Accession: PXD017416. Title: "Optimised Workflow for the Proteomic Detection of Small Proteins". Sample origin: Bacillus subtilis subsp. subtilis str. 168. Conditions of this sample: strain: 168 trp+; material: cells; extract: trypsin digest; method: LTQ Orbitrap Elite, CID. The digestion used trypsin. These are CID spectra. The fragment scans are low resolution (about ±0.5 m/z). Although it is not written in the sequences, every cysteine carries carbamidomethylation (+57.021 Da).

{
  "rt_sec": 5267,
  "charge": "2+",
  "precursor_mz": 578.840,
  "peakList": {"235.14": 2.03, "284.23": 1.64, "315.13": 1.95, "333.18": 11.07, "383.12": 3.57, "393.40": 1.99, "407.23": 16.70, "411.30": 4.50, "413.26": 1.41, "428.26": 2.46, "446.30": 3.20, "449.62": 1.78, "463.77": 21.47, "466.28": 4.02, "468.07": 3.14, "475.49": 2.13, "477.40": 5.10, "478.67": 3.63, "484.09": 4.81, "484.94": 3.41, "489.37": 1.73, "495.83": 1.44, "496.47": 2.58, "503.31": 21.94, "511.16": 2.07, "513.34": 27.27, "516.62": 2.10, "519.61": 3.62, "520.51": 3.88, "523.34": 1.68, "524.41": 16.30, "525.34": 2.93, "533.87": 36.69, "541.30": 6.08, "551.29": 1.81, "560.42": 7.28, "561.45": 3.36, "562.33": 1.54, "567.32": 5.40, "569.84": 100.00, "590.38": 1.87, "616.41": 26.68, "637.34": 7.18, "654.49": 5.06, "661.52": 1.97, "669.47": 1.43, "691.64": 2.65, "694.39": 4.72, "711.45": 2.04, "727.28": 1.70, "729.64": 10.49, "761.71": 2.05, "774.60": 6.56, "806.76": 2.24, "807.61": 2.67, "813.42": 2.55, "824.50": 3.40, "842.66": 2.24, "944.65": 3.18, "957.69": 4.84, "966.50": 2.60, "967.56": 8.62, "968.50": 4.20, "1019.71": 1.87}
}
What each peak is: {"569.84": "parent-H2O++", "513.34": "a5", "616.41": "y6", "503.31": "y5", "524.41": "b5-NH3", "333.18": "y3", "729.64": "y7", "637.34": "b6-NH3", "541.30": "b5", "654.49": "b6", "957.69": "y9", "694.39": "b7-NH3", "411.30": "b4-NH3", "824.50": "b8", "446.30": "y4", "525.34": "b5-NH3 13C", "842.66": "y8", "523.34": "b5-H2O"}
Best match: QADLIIGIGTR
Assignment confidence: 99%
Competing matches: none
PTMs: none
Formula: C50H89N15O16
Intensity explained: 56%
Bonds covered: 7 of 10
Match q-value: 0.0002
Source protein: 3D-(3,5/4)-trihydroxycyclohexane-1,2-dione hydrolase (iolD, P42415)
Taxon: Bacillus subtilis
Observed mass: 1155.665 Da
Order not shown by the fragments: Q1-A2, G9-R11